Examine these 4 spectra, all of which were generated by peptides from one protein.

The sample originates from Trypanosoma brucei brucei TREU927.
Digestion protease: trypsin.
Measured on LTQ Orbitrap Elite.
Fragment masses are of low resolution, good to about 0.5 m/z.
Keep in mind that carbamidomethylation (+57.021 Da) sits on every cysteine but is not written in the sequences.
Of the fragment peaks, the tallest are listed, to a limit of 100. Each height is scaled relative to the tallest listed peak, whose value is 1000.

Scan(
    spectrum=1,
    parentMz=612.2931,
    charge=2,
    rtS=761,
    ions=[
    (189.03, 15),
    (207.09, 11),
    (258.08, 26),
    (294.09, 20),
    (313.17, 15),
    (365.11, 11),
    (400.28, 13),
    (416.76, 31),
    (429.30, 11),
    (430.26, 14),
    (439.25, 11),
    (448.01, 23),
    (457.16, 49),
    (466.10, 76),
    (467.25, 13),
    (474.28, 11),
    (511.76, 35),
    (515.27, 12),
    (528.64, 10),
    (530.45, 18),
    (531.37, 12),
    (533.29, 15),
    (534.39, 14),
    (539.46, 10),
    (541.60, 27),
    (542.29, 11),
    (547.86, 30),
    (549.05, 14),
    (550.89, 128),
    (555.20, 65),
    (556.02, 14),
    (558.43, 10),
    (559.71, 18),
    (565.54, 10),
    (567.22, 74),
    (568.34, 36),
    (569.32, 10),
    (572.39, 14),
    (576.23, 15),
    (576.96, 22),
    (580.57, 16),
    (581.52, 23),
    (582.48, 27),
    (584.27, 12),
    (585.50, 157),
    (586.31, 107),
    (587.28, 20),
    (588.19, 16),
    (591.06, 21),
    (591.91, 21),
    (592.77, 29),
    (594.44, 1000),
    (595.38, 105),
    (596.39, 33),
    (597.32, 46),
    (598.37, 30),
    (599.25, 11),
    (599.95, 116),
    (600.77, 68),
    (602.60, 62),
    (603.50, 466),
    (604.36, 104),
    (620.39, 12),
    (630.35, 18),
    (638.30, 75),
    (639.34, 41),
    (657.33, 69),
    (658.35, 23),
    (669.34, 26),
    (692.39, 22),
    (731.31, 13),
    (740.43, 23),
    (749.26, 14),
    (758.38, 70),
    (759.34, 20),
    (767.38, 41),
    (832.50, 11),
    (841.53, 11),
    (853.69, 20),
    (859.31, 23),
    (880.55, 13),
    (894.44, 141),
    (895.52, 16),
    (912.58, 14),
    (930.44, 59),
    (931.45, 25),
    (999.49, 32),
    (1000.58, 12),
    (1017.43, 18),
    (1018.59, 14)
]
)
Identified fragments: 457.16 [b(5)], 466.10 [y(5)], 467.25 [y(5) isotope], 567.22 [y(6)], 586.31 [b(6)], 587.28 [b(6) isotope], 603.50 [precursor-H2O++], 638.30 [y(7)], 657.33 [b(7)], 658.35 [b(7) isotope], 740.43 [b(8)-H2O], 758.38 [b(8)], 759.34 [b(8) isotope], 767.38 [y(8)], 859.31 [b(9)], 930.44 [b(10)], 931.45 [b(10) isotope], 999.49 [b(11)-H2O], 1000.58 [b(11)-H2O isotope]
Peptide call: AGSQLEATTASTS (0.99)

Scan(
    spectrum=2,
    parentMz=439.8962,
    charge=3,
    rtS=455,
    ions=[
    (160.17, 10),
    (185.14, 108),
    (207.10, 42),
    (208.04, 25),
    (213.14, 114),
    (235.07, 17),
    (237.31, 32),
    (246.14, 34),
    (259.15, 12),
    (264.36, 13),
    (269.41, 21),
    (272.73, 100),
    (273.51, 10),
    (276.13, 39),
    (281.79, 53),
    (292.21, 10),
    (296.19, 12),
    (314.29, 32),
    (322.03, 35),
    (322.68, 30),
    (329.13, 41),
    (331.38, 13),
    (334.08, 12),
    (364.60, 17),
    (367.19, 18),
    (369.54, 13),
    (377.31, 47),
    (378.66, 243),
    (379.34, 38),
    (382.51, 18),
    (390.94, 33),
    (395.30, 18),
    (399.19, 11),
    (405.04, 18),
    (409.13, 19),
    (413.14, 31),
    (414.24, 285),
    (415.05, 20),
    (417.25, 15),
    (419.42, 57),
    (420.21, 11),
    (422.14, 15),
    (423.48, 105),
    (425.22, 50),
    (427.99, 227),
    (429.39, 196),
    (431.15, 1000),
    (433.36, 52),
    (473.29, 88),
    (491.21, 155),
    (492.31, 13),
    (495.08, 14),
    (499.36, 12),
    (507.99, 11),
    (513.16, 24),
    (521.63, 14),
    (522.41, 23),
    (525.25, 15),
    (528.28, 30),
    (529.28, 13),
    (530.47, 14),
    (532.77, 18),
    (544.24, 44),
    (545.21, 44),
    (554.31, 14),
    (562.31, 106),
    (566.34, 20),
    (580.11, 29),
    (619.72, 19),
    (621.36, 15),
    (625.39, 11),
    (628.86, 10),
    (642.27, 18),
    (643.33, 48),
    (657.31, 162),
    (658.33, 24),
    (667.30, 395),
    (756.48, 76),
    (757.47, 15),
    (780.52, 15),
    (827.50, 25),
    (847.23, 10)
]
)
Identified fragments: 272.73 [y(5)-H2O++], 276.13 [y(2)], 281.79 [y(5)++], 329.13 [b(5)++], 377.31 [y(3)], 378.66 [b(6)++], 414.24 [b(7)++], 473.29 [y(4)-H2O], 491.21 [y(4)], 492.31 [y(4) isotope], 528.28 [b(4)], 529.28 [b(4) isotope], 562.31 [y(5)], 657.31 [b(5)], 658.33 [b(5) isotope], 756.48 [b(6)], 757.47 [b(6) isotope], 827.50 [b(7)]
Peptide call: RLEEEVANTTR (0.99)

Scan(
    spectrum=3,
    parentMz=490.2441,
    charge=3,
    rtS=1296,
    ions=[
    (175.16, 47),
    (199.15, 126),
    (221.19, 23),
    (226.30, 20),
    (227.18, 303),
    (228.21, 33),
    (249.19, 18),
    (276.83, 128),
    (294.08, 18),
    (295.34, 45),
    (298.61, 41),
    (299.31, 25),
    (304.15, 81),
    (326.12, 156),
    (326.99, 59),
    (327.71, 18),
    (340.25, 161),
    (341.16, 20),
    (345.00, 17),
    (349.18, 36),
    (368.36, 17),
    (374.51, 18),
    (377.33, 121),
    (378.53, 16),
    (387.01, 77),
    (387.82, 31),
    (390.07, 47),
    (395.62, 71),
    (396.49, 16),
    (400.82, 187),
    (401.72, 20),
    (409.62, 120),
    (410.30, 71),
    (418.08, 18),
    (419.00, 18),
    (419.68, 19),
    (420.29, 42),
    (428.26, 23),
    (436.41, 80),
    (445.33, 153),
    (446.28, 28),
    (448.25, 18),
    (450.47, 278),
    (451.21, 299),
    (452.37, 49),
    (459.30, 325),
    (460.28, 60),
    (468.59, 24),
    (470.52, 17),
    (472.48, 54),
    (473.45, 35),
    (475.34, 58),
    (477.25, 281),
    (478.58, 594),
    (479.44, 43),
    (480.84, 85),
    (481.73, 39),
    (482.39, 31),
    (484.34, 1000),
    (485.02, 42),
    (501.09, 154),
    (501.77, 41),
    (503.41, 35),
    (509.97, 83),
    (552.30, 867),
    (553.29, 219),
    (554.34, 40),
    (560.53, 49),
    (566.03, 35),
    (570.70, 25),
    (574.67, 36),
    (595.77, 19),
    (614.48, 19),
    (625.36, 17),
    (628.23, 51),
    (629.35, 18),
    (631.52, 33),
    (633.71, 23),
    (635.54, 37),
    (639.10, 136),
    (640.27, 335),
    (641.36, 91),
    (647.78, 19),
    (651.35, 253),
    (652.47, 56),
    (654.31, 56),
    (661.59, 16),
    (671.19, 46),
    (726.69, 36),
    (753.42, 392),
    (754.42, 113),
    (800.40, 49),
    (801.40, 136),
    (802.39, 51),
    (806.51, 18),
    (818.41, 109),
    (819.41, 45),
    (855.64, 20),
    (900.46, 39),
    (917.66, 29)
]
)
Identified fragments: 175.16 [y(1)], 276.83 [y(4)++], 304.15 [y(2)], 326.12 [y(5)++], 400.82 [b(7)-H2O++], 409.62 [b(7)++], 428.26 [y(7)++], 450.47 [b(8)-H2O++], 451.21 [y(3)], 452.37 [y(3) isotope], 459.30 [b(8)++], 484.34 [precursor-H2O+++], 509.97 [b(9)++], 552.30 [y(4)], 553.29 [y(4) isotope], 651.35 [y(5)], 652.47 [y(5) isotope], 818.41 [b(7)], 819.41 [b(7) isotope]
Peptide call: QAREEGFVTFER (0.99)

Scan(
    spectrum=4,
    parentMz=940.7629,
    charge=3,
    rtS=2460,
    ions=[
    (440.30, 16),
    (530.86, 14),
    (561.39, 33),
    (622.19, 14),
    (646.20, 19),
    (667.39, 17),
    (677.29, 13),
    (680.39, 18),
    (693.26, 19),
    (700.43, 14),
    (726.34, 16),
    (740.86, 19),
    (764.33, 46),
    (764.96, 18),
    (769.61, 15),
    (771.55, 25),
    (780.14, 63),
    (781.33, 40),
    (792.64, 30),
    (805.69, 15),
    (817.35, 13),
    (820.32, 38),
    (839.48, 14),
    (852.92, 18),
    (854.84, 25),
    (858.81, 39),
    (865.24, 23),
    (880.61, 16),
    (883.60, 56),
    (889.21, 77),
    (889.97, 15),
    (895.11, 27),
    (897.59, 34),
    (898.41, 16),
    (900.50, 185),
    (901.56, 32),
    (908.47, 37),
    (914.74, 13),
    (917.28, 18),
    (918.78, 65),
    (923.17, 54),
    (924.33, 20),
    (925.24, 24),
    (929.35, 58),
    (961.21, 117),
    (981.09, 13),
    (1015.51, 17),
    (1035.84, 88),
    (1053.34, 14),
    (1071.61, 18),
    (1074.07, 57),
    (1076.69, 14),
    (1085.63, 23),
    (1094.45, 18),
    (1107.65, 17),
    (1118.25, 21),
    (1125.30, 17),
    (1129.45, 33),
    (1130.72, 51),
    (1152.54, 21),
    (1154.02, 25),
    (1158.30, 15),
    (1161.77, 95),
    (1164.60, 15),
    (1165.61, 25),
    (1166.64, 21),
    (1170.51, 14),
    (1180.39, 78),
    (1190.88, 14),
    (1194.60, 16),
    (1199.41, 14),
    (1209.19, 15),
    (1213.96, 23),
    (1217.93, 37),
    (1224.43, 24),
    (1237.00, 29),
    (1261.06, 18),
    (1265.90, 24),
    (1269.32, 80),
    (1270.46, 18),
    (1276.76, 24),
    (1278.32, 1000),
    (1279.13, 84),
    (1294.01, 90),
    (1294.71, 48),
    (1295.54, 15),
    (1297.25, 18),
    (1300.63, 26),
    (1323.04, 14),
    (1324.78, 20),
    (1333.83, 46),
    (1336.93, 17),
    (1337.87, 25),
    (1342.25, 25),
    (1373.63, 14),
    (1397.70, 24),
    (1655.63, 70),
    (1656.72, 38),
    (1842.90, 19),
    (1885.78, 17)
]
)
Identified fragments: 561.39 [y(5)], 764.33 [y(13)++], 865.24 [b(8)], 900.50 [y(8)], 901.56 [y(8) isotope], 961.21 [b(16)++], 1035.84 [y(18)++], 1074.07 [b(18)++], 1129.45 [y(10)], 1130.72 [b(19)++], 1269.32 [y(22)-H2O++], 1278.32 [y(22)++], 1294.01 [b(22)++], 1337.87 [b(23)++], 1342.25 [y(23)++]
Peptide call: HQPCEVGGLWEHCTNDPEIVLDSK (0.99)

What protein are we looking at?
Uncharacterized protein (Tb06.3A7.1270, Q585A3).

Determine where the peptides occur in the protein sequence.
HQPCEVGGLWEHCTNDPEIVLDSK (114-137), QAREEGFVTFER (146-157), RLEEEVANTTR (222-232), AGSQLEATTASTS (290-302).

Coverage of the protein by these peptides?
60 out of 302 residues (20%).